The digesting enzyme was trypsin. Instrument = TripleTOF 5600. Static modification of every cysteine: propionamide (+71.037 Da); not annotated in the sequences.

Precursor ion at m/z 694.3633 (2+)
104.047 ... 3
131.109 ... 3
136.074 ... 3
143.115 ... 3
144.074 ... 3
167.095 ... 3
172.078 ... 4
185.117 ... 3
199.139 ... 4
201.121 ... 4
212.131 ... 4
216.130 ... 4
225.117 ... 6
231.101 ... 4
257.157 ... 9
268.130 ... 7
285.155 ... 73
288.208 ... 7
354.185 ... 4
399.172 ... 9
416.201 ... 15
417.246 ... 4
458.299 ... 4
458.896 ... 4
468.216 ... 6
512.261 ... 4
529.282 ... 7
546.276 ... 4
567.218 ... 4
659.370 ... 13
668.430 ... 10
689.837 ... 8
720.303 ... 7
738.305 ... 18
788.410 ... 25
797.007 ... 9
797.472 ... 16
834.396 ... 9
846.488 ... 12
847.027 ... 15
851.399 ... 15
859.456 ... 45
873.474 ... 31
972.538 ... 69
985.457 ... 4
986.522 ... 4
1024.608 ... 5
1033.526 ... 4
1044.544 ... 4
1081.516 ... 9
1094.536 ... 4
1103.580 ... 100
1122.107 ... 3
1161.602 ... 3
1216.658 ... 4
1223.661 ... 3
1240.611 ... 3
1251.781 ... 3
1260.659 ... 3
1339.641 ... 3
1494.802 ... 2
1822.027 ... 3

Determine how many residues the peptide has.
It has 12 residues.

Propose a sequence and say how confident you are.
NGLMLAEIEELR
Estimated confidence: 99%

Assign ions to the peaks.
1103.580 -> y9+; 285.155 -> b3+; 972.538 -> y8+; 859.456 -> y7+; 788.410 -> y6+; 416.201 -> b4+; 659.370 -> y5+; 257.157 -> a3+; 399.172 -> b4-NH3+; 268.130 -> b3-NH3+; 288.208 -> y2+; 529.282 -> b5+; 417.246 -> y3+; 512.261 -> b5-NH3+; 1216.658 -> y10+; 144.074 -> a2+

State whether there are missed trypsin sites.
None.

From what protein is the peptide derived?
Myosin heavy chain, fast skeletal muscle (LOC127357082, A0A8C4HIN1), residues 1671 to 1682.

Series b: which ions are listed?
b3, b4 and b5.

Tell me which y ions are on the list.
y2, y3, y5, y6, y7, y8, y9 and y10.